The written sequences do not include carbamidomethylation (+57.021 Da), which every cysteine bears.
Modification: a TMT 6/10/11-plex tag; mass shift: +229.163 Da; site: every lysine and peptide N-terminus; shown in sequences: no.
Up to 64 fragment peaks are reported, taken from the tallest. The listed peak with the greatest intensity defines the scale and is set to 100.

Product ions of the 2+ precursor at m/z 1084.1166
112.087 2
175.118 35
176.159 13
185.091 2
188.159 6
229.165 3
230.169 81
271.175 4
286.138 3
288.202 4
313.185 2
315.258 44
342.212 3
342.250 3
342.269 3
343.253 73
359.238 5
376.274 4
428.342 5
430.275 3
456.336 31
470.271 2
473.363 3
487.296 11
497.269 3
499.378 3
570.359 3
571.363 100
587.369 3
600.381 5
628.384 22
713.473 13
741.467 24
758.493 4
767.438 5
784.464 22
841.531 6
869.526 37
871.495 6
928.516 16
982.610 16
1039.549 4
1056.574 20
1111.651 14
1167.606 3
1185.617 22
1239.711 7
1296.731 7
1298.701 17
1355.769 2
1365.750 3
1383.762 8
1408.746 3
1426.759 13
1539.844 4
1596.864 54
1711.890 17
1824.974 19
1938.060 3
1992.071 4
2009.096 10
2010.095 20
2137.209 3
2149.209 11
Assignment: LIDGLQIEQGSPSLGAALR - firm, 99%
Modified residues: only the fixed ones
Elemental formula: C92[13C]4H164N25[15N]O30
Theoretical neutral mass: 2166.2211 Da
Intensity explained: 89%
Bonds covered: 17 of 18
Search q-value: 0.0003
Organism: Nematostella vectensis
Neutral mass: 2166.219 Da
Order not fixed by the main ion series: P12-S13
Ions assigned:
  571.36 b(3)
  230.17 cleaved tag
  343.25 b(1)
  1596.86 y(16)
  315.26 a(1)
  869.53 b(6)
  175.12 y(1)
  456.34 b(2)
  741.47 b(5)
  1185.62 y(12)
  784.46 y(8)
  628.38 b(4)
  1056.57 y(11)
  1824.97 y(18)
  1711.89 y(17)
  1298.70 y(13)
  928.52 y(10)
  982.61 b(7)
  1111.65 b(8)
  713.47 a(5)
  1426.76 y(14)
  487.30 y(5)
  1383.76 b(11)
  1296.73 b(10)
  1239.71 b(9)
  871.50 y(9)
  841.53 a(6)
  767.44 y(8)-NH3
  428.34 a(2)
  600.38 y(6)
  359.24 y(3)
  1539.84 y(15)
  1039.55 y(11)-NH3
  271.18 y(2)-NH3
  288.20 y(2)
  1365.75 b(11)-H2O
  430.28 y(4)
  1408.75 y(14)-H2O
  286.14 int. IDG
  497.27 int. PSLGAA
  1167.61 y(12)-H2O
  342.21 y(3)-NH3
  112.09 immonium R-NH3
  470.27 y(5)-NH3
  185.09 int. SP
  313.19 int. LGAA
  1355.77 a(11)

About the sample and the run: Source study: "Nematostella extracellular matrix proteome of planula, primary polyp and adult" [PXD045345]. The specimen is from Nematostella vectensis. Sample conditions: material: decellularized mesoglea (extracellular matrix). The protease here was trypsin. MS/MS acquired on Q Exactive.